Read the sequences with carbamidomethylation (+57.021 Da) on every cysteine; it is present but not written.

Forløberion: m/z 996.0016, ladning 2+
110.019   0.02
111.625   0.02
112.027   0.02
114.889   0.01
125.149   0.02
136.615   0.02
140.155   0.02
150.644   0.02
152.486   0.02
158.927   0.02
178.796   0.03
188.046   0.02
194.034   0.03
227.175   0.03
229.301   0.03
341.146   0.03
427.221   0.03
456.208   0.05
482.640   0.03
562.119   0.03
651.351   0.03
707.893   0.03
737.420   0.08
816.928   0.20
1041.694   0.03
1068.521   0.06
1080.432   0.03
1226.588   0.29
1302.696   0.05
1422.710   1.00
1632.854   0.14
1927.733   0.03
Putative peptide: AESAPLPVSADDTPEVLNR(+10) [highly likely, 90%]
Modifications: a heavy SILAC label on R19
Chemical formula: C78[13C]6H137N19[15N]4O32
Mass error: +0.2 ppm
Share of listed intensity explained: 76%
Bonds covered: 6 of 18
Residues whose order the peaks leave open: A1-A4, P7-V8, S9-A10, D11-T13, P14-R19
Fragment annotation:
341.146	b4-H2O
427.221	int TPEV
456.208	b5
737.420	y6
816.928	y15++
1068.521	y9
1226.588	y11
1422.710	y13
1632.854	y15

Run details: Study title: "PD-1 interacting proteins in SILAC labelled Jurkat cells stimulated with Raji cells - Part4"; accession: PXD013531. The sample was taken from Homo sapiens. Recorded for this sample: strain: Jurkat T cells with heavy-labelled Raji B cells; material: PD-1-OST affinity-purified complexes from cell lysate; extract: Strep-Tactin affinity purification. Enzymatic digestion was performed using trypsin. Instrument: Orbitrap Fusion Lumos. Peaks come from MaxQuant's processed lists, in which most multiply charged fragments are given as 1+.